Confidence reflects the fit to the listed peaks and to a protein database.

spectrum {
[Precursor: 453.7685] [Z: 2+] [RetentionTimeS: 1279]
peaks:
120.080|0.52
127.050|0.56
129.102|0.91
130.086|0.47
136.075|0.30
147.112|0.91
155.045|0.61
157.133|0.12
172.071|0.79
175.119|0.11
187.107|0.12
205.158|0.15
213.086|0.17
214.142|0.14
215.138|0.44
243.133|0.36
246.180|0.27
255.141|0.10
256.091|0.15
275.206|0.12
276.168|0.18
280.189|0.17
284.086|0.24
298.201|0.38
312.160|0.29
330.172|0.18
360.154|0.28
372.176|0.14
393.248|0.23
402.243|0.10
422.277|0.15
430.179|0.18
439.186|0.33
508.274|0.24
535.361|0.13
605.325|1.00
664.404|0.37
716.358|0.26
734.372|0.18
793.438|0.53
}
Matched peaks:
147.112 y1 +K
275.206 y2 +K
422.277 y3 +F
535.361 y4 +L
664.404 y5 +E
793.438 y6 +E
243.133 b2 +IE
372.176 b3 +E
129.102 y1-H2O
130.086 y1-NH3
215.138 a2
120.080 imm F
Best match: IEELFKK, probability 0.99
Mods: none
Calculated monoisotopic mass: 905.5222 Da
Matched intensity: 39%
Protein match: BRCT domain-containing protein (CELE_F56D5.9, Q20878)
Location: 162-168
Neutral mass: 905.522 Da
Stretches of unproven order: none

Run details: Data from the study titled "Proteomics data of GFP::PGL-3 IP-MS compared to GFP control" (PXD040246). The sample originates from Caenorhabditis elegans. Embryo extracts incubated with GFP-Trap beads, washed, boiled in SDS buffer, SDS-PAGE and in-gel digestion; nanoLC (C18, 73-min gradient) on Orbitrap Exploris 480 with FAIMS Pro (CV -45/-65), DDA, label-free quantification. Digestion was done with trypsin. MS/MS on Orbitrap Exploris 480, fragmentation by HCD.